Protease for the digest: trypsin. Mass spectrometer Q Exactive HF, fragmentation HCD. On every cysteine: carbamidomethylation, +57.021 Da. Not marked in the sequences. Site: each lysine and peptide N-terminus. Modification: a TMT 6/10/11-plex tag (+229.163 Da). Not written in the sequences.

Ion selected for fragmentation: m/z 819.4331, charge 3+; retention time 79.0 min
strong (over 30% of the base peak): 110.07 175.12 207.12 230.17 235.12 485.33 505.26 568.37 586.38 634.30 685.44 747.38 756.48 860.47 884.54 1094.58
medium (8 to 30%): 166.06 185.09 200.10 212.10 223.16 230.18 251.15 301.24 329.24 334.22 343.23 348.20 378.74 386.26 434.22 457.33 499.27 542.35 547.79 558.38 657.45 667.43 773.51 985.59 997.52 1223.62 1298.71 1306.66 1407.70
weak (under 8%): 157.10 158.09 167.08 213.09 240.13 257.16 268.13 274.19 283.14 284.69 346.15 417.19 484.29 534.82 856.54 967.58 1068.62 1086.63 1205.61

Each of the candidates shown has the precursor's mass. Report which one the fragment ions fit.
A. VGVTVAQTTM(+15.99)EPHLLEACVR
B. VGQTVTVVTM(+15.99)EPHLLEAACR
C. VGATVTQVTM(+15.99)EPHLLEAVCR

A, i.e. VGVTVAQTTM(+15.99)EPHLLEACVR.

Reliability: near certain, 99%
Interpreted peaks: 110.07 H immonium | 157.10 int GV | 158.09 y(1)-17 | 175.12 y(1) | 200.10 int AQ | 207.12 int PH-28 | 223.16 int HL-28 | 230.17 whole tag | 235.12 int PH | 251.15 int HL | 257.16 y(2)-17 | 274.19 y(2) | 301.24 a(1) | 329.24 b(1) | 348.20 int PHL | 386.26 b(2) | 417.19 y(3)-17 | 434.22 y(3) | 457.33 a(3) | 485.33 b(3) | 499.27 y(8)^2 | 505.26 y(4) | 547.79 y(9)^2 | 558.38 a(4) | 568.37 b(4)-18 | 586.38 b(4) | 634.30 y(5) | 657.45 a(5) | 667.43 b(5)-18 | 685.44 b(5) | 747.38 y(6) | 756.48 b(6) | 856.54 a(7) | 860.47 y(7) | 884.54 b(7) | 967.58 b(8)-18 | 985.59 b(8) | 997.52 y(8) | 1068.62 b(9)-18 | 1086.63 b(9) | 1094.58 y(9) | 1205.61 y(10)-18 | 1223.62 y(10) | 1298.71 b(11)-64 | 1306.66 y(11)-64 | 1407.70 y(12)-64